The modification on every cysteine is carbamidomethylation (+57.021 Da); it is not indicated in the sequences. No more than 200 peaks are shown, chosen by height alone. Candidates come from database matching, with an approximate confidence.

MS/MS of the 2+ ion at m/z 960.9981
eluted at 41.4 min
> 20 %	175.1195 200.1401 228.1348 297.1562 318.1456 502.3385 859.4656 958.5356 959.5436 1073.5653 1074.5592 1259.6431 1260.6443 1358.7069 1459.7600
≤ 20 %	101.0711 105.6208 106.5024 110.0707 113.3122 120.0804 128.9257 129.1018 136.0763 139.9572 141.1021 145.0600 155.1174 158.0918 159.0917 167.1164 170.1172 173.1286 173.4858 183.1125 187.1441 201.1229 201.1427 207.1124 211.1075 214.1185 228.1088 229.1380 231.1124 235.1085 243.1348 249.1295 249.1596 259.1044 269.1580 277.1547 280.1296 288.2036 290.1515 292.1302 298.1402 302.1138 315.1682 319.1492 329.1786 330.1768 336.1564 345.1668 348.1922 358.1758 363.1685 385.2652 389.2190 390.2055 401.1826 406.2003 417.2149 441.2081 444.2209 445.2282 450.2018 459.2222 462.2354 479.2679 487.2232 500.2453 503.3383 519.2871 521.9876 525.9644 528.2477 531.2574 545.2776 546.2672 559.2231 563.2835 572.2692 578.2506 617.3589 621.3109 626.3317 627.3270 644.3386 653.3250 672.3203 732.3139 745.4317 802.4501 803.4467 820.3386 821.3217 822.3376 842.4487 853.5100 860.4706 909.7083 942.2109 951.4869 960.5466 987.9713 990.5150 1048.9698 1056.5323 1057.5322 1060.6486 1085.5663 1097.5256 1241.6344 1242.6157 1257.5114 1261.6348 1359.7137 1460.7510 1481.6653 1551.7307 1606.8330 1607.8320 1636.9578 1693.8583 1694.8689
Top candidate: NISFTVWDVGGQDK(hib)IR
Posterior probability: 90%
Mods: hydroxyisobutyrylation on K14; Elemental formula: C86H133N23O27; Calculated monoisotopic mass: 1919.9741 Da; Explained intensity: 79%
Identified fragments:
immonium Q	101.0711
immonium F	120.0804
y1-NH3	158.0918
immonium W	159.0917
IS-CO internal	173.1286
y1	175.1195
IS-H2O internal	183.1125
a2	200.1401
IS internal	201.1229
a2 M+1	201.1427
SF-CO internal	207.1124
b2-NH3	211.1075
VGG internal	214.1185
b2	228.1348
b2 M+1	229.1380
SF internal	235.1085
y2	288.2036
b3-H2O	297.1562
b3-NH3	298.1402
WD internal	302.1138
b3	315.1682
SFT-H2O internal	318.1456
SFT-H2O internal M+1	319.1492
SFT internal	336.1564
ISF internal	348.1922
VWD internal	401.1826
b4-H2O	444.2209
b4-H2O M+1	445.2282
b4	462.2354
y3	502.3385
y3 M+1	503.3383
b5-H2O	545.2776
b5	563.2835
y4	617.3589
y10-H2O++	621.3109
b6-H2O	644.3386
y5	745.4317
y6	802.4501
y6 M+1	803.4467
y7-NH3	842.4487
y7	859.4656
y7 M+1	860.4706
y8	958.5356
y8 M+1	959.5436
y8 M+2	960.5466
y9-NH3	1056.5323
y9-NH3 M+1	1057.5322
y9	1073.5653
y9 M+1	1074.5592
y10-H2O	1241.6344
y10-NH3	1242.6157
y10	1259.6431
y10 M+1	1260.6443
y11	1358.7069
y11 M+1	1359.7137
y12	1459.7600
y12 M+1	1460.7510
y13	1606.8330
y13 M+1	1607.8320
y14	1693.8583
y14 M+1	1694.8689

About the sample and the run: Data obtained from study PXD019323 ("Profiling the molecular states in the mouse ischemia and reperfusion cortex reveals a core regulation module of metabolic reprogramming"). The sample analysed here came from Mus musculus. Digestion protease: trypsin. Measured on Q Exactive Plus (HCD).